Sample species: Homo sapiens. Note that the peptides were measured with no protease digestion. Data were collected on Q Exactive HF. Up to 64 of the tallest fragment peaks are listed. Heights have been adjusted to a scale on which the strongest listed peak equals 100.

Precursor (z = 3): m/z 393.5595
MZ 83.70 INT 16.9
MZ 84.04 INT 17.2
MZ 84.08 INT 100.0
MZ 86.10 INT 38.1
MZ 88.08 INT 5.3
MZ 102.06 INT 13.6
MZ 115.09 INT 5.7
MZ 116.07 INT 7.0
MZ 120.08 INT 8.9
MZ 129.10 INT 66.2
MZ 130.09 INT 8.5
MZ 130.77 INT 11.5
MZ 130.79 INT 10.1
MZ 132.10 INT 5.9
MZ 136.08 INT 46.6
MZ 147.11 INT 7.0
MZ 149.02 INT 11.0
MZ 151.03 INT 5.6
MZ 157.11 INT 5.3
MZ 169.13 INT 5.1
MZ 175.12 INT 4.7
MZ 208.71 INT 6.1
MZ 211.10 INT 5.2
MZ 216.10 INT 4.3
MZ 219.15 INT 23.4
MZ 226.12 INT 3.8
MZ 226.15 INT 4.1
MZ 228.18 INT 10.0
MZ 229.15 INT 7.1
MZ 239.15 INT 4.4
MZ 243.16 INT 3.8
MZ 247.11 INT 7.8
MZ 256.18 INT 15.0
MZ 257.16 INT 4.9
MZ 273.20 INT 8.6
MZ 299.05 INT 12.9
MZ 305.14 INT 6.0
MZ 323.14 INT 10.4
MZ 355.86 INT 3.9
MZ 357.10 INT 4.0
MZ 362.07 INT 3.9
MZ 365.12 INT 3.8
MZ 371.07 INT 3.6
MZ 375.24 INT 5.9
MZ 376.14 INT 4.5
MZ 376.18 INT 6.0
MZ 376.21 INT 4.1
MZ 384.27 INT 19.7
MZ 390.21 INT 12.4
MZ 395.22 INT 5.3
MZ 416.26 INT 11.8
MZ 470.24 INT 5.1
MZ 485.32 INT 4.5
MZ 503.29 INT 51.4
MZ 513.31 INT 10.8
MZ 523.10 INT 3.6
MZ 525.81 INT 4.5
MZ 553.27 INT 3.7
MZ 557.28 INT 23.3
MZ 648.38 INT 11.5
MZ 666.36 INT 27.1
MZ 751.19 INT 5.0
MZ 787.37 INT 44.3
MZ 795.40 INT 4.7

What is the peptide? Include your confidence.
#1 RVKEYSQRL	99%

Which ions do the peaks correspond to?
84.08 [immonium K-NH3] | 503.29 [y4] | 136.08 [immonium Y] | 86.10 [immonium L/I] | 666.36 [y5] | 384.27 [b3] | 84.04 [immonium E-H2O] | 256.18 [b2] | 102.06 [immonium E] | 416.26 [y3] | 513.31 [b4] | 228.18 [a2] | 120.08 [b2-NH3(2+)] | 132.10 [y1] | 257.16 [b4(2+)] | 795.40 [y6] | 485.32 [a4] | 239.15 [b2-NH3]

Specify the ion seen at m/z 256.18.
The ion b2 gives the peak at m/z 256.18; it corresponds to the first 2 residues (RV), charge 1+.

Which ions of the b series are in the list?
b2, b3 and b4.

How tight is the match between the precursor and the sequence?
We calculate m/z 393.5595, so the error is -0.1 ppm.

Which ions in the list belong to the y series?
y1, y3, y4, y5 and y6.